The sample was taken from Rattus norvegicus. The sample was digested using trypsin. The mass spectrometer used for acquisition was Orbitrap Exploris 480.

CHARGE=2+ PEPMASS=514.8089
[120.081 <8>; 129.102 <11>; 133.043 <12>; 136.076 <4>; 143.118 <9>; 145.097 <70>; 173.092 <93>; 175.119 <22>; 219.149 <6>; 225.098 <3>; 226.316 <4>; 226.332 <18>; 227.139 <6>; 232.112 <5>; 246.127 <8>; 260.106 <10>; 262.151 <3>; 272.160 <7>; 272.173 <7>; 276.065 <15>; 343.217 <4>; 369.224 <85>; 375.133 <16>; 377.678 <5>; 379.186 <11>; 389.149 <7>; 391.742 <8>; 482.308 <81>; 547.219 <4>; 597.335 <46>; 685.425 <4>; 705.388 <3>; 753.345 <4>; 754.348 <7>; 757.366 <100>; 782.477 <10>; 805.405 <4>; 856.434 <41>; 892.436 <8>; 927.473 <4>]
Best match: LPLLSKDSR
How sure: probable, 90%
Elemental formula: C45H81N13O14; Calculated monoisotopic mass: 1027.6026 Da; Intensity explained: 4%; From protein: Creatine kinase U-type, mitochondrial (Ckmt1, P25809); Residues: 333-341; Taxon: Rattus norvegicus; Observed mass: 1027.603 Da; Residues the ladder does not order: L1-L3, L4-D7
Marked peaks:
  175.119 y1
  262.151 y2
  705.388 y6
Likely interfering peptide: TAVC[Carbamidomethyl]DIPPR (2+, m/z 514.76): b2 173.092, b3 272.160, y2 272.173, y3 369.224, y4 482.308, b5 547.219, y5 597.335, y6 757.366, y7 856.434, y8 927.473